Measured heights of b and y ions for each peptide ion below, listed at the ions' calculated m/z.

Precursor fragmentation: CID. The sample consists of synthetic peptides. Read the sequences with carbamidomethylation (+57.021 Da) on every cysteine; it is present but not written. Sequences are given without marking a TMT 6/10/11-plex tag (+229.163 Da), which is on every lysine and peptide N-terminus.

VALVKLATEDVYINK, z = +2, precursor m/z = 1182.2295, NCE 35
ion 376.2757: 17 [y1]
ion 490.3187: 28 [y2]
ion 513.3598: 11 [b3]
ion 603.4027: 17 [y3]
ion 605.8295: 17 [y8(2+)]
ion 612.4282: 17 [b4]
ion 749.9659: 6 [b10(2+)]
ion 766.4661: 28 [y4]
ion 799.5001: 11 [b11(2+)]
ion 865.5345: 83 [y5]
ion 876.5190: 17 [y11(2+)]
ion 881.0317: 17 [b12(2+)]
ion 926.0532: 11 [y12(2+)]
ion 937.5738: 6 [b13(2+)]
ion 969.6861: 33 [b5]
ion 980.5614: 33 [y6]
ion 982.5953: 11 [y13(2+)]
ion 994.5953: 22 [b14(2+)]
ion 1018.1138: 44 [y14(2+)]
ion 1082.7701: 100 [b6]
ion 1109.6040: 17 [y7]
ion 1153.8073: 56 [b7]
ion 1210.6517: 22 [y8]
ion 1254.8550: 11 [b8]
ion 1281.6888: 33 [y9]
ion 1383.8976: 28 [b9]
ion 1394.7728: 28 [y10]
ion 1498.9246: 61 [b10]
ion 1597.9929: 28 [b11]
ion 1752.0308: 11 [y11]
ion 1761.0563: 28 [b12]
ion 1874.1403: 28 [b13]
ion 1964.1832: 6 [y13]
ion 1988.1832: 11 [b14]

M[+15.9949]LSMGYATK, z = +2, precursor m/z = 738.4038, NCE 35
ion 356.2156: 1 [y4(2+)]
ion 376.2757: 38 [y1]
ion 377.2056: 25 [b1]
ion 450.2466: 1 [y6(2+)]
ion 477.3234: 37 [y2]
ion 490.2897: 15 [b2]
ion 548.3605: 30 [y3]
ion 550.3046: 2 [y8(2+)]
ion 577.3217: 13 [b3]
ion 708.3622: 100 [b4]
ion 711.4238: 44 [y4]
ion 765.3837: 6 [b5]
ion 768.4453: 43 [y5]
ion 899.4858: 28 [y6]
ion 928.4470: 17 [b6]
ion 986.5178: 50 [y7]
ion 999.4841: 11 [b7]
ion 1099.6019: 38 [y8]
ion 1100.5317: 26 [b8]

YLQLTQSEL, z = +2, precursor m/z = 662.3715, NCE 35
ion 348.1765: 4 [y3]
ion 393.2336: 1 [b1]
ion 476.2351: 3 [y4]
ion 506.3176: 3 [b2]
ion 577.2828: 7 [y5]
ion 634.3762: 100 [b3]
ion 690.3668: 2 [y6]
ion 747.4603: 10 [b4]
ion 818.4254: 1 [y7]
ion 848.5079: 7 [b5]
ion 931.5095: 1 [y8]
ion 976.5665: 13 [b6]
ion 1063.5985: 4 [b7]

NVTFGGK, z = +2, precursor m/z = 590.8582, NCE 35
ion 344.2131: 58 [b1]
ion 376.2757: 13 [y1]
ion 433.2972: 13 [y2]
ion 443.2816: 51 [b2]
ion 490.3187: 50 [y3]
ion 544.3292: 37 [b3]
ion 637.3871: 49 [y4]
ion 691.3976: 18 [b4]
ion 738.4348: 100 [y5]
ion 748.4191: 12 [b5]
ion 805.4406: 6 [b6]
ion 837.5032: 34 [y6]

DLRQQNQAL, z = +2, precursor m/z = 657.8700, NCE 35
ion 345.1971: 29 [b1]
ion 371.7241: 1 [b4(2+)]
ion 435.7534: 3 [b5(2+)]
ion 445.2405: 2 [y4]
ion 458.2812: 5 [b2]
ion 492.7748: 17 [b6(2+)]
ion 556.8041: 54 [b7(2+)]
ion 573.2991: 2 [y5]
ion 592.3227: 100 [b8(2+)]
ion 614.3823: 11 [b3]
ion 701.3577: 1 [y6]
ion 742.4409: 3 [b4]
ion 857.4588: 6 [y7]
ion 870.4995: 4 [b5]
ion 970.5428: 43 [y8]
ion 984.5424: 4 [b6]
ion 1112.6010: 1 [b7]

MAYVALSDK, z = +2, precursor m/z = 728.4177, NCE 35
ion 361.2107: 35 [b1]
ion 376.2757: 100 [y1]
ion 431.2658: 3 [y6(2+)]
ion 432.2478: 45 [b2]
ion 491.3027: 13 [y2]
ion 578.3347: 56 [y3]
ion 595.3112: 77 [b3]
ion 691.4188: 34 [y4]
ion 694.3796: 57 [b4]
ion 762.4559: 84 [y5]
ion 765.4167: 64 [b5]
ion 861.5243: 50 [y6]
ion 878.5007: 41 [b6]
ion 965.5328: 14 [b7]
ion 1024.5876: 38 [y7]
ion 1080.5597: 73 [b8]
ion 1095.6248: 43 [y8]

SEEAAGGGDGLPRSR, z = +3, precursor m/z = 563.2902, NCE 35
ion 175.1190: 3 [y1]
ion 258.1561: 10 [y4(2+)]
ion 262.1510: 3 [y2]
ion 314.6981: 2 [y5(2+)]
ion 317.2022: 2 [b1]
ion 343.2088: 100 [y6(2+)]
ion 400.7223: 2 [y7(2+)]
ion 418.2521: 2 [y3]
ion 429.2330: 2 [y8(2+)]
ion 446.2448: 6 [b2]
ion 457.7438: 3 [y9(2+)]
ion 486.2545: 4 [y10(2+)]
ion 515.3049: 14 [y4]
ion 521.7731: 4 [y11(2+)]
ion 575.2874: 12 [b3]
ion 621.8129: 7 [y13(2+)]
ion 628.3889: 3 [y5]
ion 646.3245: 14 [b4]
ion 685.4104: 8 [y6]
ion 686.3342: 6 [y14(2+)]
ion 713.8598: 3 [b13(2+)]
ion 717.3616: 13 [b5]
ion 757.3759: 11 [b14(2+)]
ion 774.3831: 6 [b6]
ion 831.4046: 3 [b7]
ion 888.4260: 2 [b8]
ion 1003.4530: 38 [b9]
ion 1060.4745: 6 [b10]
ion 1173.5585: 2 [b11]

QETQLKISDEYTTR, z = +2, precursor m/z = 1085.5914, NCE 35
ion 358.2288: 5 [b1]
ion 377.2143: 3 [y3]
ion 487.2714: 10 [b2]
ion 540.2776: 19 [y4]
ion 588.3190: 4 [b3]
ion 650.4055: 2 [b7(2+)]
ion 669.3203: 70 [y5]
ion 671.3642: 4 [y9(2+)]
ion 693.9215: 5 [b8(2+)]
ion 716.3776: 10 [b4]
ion 727.9062: 2 [y10(2+)]
ion 751.4349: 15 [b9(2+)]
ion 784.3472: 4 [y6]
ion 791.9355: 3 [y11(2+)]
ion 815.9562: 5 [b10(2+)]
ion 829.4617: 9 [b5]
ion 842.4594: 21 [y12(2+)]
ion 871.3792: 12 [y7]
ion 897.4879: 6 [b11(2+)]
ion 906.9807: 8 [y13(2+)]
ion 948.0118: 27 [b12(2+)]
ion 984.4633: 18 [y8]
ion 998.5356: 21 [b13(2+)]
ion 1186.7196: 16 [b6]
ion 1299.8037: 15 [b7]
ion 1341.7212: 14 [y9]
ion 1386.8357: 5 [b8]
ion 1454.8052: 10 [y10]
ion 1501.8627: 100 [b9]
ion 1582.8638: 4 [y11]
ion 1630.9053: 15 [b10]
ion 1683.9115: 14 [y12]
ion 1793.9685: 4 [b11]
ion 1812.9541: 8 [y13]
ion 1996.0640: 6 [b13]

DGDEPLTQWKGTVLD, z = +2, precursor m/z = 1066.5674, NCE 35
ion 345.1971: 7 [b1]
ion 402.2186: 4 [b2]
ion 504.2664: 2 [y5]
ion 517.2455: 60 [b3]
ion 646.2881: 25 [b4]
ion 695.4006: 2 [y10(2+)]
ion 743.3409: 4 [b5]
ion 814.9379: 36 [b10(2+)]
ion 843.4486: 16 [b11(2+)]
ion 856.4250: 22 [b6]
ion 861.5243: 13 [y6]
ion 865.9617: 2 [y13(2+)]
ion 893.9724: 45 [b12(2+)]
ion 943.5067: 62 [b13(2+)]
ion 957.4727: 13 [b7]
ion 1000.0486: 100 [b14(2+)]
ion 1047.6036: 22 [y7]
ion 1085.5312: 76 [b8]
ion 1175.6622: 4 [y8]
ion 1271.6106: 7 [b9]
ion 1276.7098: 11 [y9]
ion 1389.7939: 4 [y10]
ion 1486.8467: 25 [y11]
ion 1615.8893: 22 [y12]
ion 1628.8684: 4 [b10]
ion 1787.9377: 7 [y14]
ion 1886.0060: 2 [b13]